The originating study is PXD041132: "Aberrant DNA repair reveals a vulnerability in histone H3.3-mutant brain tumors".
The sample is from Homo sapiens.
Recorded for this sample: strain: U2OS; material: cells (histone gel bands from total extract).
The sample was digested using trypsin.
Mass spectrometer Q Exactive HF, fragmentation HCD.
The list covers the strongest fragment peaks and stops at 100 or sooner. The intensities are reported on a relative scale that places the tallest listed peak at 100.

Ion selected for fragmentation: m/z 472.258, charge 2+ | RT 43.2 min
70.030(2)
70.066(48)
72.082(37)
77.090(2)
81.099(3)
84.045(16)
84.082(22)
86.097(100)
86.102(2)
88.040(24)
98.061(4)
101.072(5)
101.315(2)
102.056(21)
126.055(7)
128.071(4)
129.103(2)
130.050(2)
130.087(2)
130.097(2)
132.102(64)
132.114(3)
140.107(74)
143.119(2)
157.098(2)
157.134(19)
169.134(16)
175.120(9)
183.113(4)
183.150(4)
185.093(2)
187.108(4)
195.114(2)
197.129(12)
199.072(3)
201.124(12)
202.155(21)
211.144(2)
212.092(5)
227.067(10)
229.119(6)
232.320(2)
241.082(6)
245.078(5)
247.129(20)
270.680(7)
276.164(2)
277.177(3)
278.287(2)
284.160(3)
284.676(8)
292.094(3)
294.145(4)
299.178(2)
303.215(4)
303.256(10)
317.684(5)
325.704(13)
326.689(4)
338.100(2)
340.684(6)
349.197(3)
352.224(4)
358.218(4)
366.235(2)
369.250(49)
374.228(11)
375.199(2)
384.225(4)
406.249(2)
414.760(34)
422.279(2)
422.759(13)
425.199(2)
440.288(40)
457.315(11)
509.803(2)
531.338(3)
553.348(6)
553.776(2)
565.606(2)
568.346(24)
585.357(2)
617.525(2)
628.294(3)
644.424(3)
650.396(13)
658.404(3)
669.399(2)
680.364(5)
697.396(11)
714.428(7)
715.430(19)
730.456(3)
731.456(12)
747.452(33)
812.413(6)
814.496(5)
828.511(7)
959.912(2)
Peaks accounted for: 132.102 y1+ +L, 247.129 y2+ +D, 369.250 b2+ +K(+56.03)K(+56.03), 440.288 b3+ +A, 568.346 b4+ +Q, 284.676 b4++, 349.197 b5++ +E, 812.413 b6+ +D, 229.119 y2-H2O+, 352.224 b2-NH3+, 422.279 b3-H2O+, 276.164 b4-NH3++, 680.364 b5-NH3+, 340.684 b5-NH3++, 157.134 a1+, 384.225 internal K(+56.03)AQ, 84.045 imm. E-H2O, 86.097 imm. L/I, 88.040 imm. D, 101.072 imm. Q, 102.056 imm. E
Putative IDs:
1) K(+56.03)K(+56.03)AQEDL (confidence 80%)
2) (+56.03)-KK(+56.03)AQEDL (confidence 5%)
The site of the modification is ambiguous.
From protein: Protein disulfide-isomerase A3 (PDIA3, P30101)
Species: Homo sapiens
Neutral mass: 942.501 Da